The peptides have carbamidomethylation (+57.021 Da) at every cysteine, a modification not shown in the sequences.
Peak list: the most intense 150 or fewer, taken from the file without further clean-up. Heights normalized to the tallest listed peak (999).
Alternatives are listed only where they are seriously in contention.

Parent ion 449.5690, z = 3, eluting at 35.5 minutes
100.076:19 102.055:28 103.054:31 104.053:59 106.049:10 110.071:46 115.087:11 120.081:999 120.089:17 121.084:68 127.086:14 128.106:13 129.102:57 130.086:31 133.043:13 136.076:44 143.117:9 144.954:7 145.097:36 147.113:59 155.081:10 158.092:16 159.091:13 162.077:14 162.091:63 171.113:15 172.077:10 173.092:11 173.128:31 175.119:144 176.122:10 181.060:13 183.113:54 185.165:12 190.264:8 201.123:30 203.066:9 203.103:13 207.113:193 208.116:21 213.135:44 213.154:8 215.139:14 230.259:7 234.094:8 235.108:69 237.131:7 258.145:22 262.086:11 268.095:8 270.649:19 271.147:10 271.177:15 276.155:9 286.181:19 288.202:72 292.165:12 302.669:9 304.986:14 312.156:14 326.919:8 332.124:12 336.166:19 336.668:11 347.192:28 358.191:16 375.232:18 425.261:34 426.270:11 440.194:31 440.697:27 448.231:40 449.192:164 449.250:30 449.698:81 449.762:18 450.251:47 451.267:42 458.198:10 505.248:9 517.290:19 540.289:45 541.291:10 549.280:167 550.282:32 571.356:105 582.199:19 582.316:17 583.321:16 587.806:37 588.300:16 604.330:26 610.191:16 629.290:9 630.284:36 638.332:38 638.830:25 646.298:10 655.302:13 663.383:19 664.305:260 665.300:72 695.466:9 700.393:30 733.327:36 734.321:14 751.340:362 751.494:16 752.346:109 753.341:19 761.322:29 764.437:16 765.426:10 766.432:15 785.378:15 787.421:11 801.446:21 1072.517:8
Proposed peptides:
1. ATGREDISGLAQ[+0.9840]K, probability 90%
PTMs: deamidation on Q12
Chemical formula: C55H95N17O22
Monoisotopic mass: 1345.6838 Da
Precursor error: +1.0 ppm
Intensity explained: 10%
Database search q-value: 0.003
Measured neutral mass: 1345.685 Da
Identified fragments: 147.11 -> y1, 276.16 -> y2, 347.19 -> y3, 604.33 -> y6, 302.67 -> y6(2+), 587.81 -> y11(2+), 638.33 -> y12(2+), 173.09 -> b2, 630.28 -> b6, 129.10 -> y1-H2O, 130.09 -> y1-NH3, 258.15 -> y2-H2O, 700.39 -> y7-NH3, 155.08 -> b2-H2O, 145.10 -> a2, 102.06 -> Imm-E, 638.83 -> y12(2+) isotope

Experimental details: Proteins were digested with trypsin. Tandem mass spectra were obtained on Q Exactive HF-X by means of HCD fragmentation.